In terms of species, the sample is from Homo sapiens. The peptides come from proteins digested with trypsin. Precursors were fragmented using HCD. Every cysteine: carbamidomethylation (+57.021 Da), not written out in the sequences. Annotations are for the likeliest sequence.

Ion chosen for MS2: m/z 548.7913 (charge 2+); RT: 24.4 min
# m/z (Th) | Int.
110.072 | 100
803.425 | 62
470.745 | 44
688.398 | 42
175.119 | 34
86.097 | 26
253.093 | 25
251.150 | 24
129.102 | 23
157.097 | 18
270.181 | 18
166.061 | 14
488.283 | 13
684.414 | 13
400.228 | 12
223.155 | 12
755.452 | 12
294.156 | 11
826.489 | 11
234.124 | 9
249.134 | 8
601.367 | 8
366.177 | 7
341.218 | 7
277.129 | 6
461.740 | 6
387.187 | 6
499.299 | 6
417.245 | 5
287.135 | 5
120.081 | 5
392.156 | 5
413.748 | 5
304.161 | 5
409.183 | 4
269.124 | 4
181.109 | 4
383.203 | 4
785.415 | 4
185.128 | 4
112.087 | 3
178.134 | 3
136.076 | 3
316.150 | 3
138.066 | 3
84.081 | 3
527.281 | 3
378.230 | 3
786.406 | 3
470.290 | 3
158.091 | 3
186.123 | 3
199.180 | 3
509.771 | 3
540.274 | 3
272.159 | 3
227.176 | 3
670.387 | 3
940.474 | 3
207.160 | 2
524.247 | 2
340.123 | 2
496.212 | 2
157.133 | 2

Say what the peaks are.
175.12 = y1 +R, 304.16 = y2 +E, 417.25 = y3 +I, 488.28 = y4 +A, 601.37 = y5 +L, 688.40 = y6 +S, 803.43 = y7 +D, 470.75 = y8²⁺ +H, 157.10 = b1 +(+43.01)-L, 294.16 = b2 +H, 409.18 = b3 +D, 496.21 = b4 +S, 158.09 = y1-NH3, 287.14 = y2-NH3, 670.39 = y6-H2O, 785.42 = y7-H2O, 129.10 = a1, 540.27 = precursor-NH3²⁺, 157.13 = int(LA-CO), 185.13 = int(LA), 253.09 = int(HD), 272.16 = int(SLA), 316.15 = int(DSL), 340.12 = int(HDS), 387.19 = int(DSLA), 86.10 = imm. L/I, 110.07 = imm. H, 112.09 = imm. R-NH3

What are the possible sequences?
(+43.01)-LHDSLAIER 99%

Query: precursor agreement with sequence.
The deviation from the calculated m/z of 548.7909 is +0.7 ppm.

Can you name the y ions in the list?
y1, y2, y3, y4, y5, y6, y7 and y8.

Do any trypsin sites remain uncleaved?
None were missed.

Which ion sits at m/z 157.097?
The peak at m/z 157.097 comes from b1, that is, the first residue (L), charge 1+.